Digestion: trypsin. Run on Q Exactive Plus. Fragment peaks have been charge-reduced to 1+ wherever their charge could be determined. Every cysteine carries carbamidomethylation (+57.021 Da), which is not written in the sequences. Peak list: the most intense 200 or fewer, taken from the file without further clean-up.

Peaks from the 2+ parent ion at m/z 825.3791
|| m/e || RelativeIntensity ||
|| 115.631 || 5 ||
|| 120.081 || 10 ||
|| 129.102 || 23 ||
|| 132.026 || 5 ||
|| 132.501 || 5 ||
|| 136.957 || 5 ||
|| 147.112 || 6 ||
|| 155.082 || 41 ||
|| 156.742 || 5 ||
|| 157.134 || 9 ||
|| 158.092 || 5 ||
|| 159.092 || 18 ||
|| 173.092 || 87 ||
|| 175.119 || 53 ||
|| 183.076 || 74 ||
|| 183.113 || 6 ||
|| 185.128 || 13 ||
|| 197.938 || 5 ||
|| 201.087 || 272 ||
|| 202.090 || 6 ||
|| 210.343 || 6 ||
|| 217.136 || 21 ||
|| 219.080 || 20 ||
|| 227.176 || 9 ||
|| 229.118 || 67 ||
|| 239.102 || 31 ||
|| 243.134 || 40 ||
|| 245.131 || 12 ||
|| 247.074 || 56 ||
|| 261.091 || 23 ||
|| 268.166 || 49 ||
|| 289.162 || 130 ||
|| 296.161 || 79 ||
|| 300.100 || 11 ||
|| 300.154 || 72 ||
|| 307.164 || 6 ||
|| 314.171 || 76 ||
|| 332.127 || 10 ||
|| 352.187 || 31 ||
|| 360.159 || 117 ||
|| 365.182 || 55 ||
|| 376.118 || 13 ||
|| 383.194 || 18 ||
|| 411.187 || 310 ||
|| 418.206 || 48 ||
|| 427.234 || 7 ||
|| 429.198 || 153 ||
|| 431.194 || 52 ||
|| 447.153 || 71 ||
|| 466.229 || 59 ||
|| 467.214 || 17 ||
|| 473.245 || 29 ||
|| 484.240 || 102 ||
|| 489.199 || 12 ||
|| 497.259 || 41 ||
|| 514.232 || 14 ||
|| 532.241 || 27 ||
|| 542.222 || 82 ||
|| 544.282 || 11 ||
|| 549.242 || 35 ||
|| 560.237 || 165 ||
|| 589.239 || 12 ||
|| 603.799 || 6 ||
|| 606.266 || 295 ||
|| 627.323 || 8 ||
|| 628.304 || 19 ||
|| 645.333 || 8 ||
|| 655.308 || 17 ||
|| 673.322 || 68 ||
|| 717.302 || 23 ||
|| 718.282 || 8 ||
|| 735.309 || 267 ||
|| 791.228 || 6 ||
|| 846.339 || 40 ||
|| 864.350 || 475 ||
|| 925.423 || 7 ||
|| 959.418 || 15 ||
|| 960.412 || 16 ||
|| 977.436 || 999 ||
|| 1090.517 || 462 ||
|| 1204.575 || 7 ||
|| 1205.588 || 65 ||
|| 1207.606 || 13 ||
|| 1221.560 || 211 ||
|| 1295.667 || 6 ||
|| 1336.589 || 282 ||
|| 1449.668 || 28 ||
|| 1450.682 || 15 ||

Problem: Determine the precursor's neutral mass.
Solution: 1648.744 Da, obtained as 2 × (m/z − 1.00728).

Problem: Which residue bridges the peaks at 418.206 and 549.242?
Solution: The gap comes to 131.036. The residue that fits is methionine (M), residue mass 131.040.

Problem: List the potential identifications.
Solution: EALDMILEEGMENR
Match confidence: 99%
Competing matches: nothing close

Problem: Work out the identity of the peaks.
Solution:
y1: 175.119
y2: 289.162
y3: 418.206
y4: 549.242
y5: 606.266
y6: 735.309
y7: 864.350
y8: 977.436
y9: 1090.517
y10: 1221.560
y11: 1336.589
y12: 1449.668
b2: 201.087
b3: 314.171
b4: 429.198
b5: 560.237
b6: 673.322
y1-NH3: 158.092
y5-NH3: 589.239
y6-H2O: 717.302
y6-NH3: 718.282
y7-H2O: 846.339
y8-H2O: 959.418
y8-NH3: 960.412
b2-H2O: 183.076
b3-H2O: 296.161
b4-H2O: 411.187
b5-H2O: 542.222
b6-H2O: 655.308
a2: 173.092
a5: 532.241
int. AL-CO: 157.134
int. AL: 185.128
int. MI-CO: 217.136
int. DM-CO: 219.080
int. IL: 227.176
int. LD: 229.118
int. LE: 243.134
int. MI: 245.131
int. DM: 247.074
int. ME: 261.091
int. ALD: 300.154
int. LDM: 360.159
int. ALDM: 431.194
int. EEGM: 447.153
int. LDMI: 473.245
b2 M+1: 202.090
y12 M+1: 1450.682

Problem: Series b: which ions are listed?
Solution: b2, b3, b4, b5 and b6.

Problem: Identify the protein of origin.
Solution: Uncharacterized aminotransferase OR putativesoluble hydrogenase, small subunit (NVIE_011960, A0A060HFQ8), residues 250 to 263.

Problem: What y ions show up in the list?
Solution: y1, y2, y3, y4, y5, y6, y7, y8, y9, y10, y11 and y12.

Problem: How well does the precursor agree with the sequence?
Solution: Compared with the calculated m/z (825.3791), the error amounts to 0.0 ppm.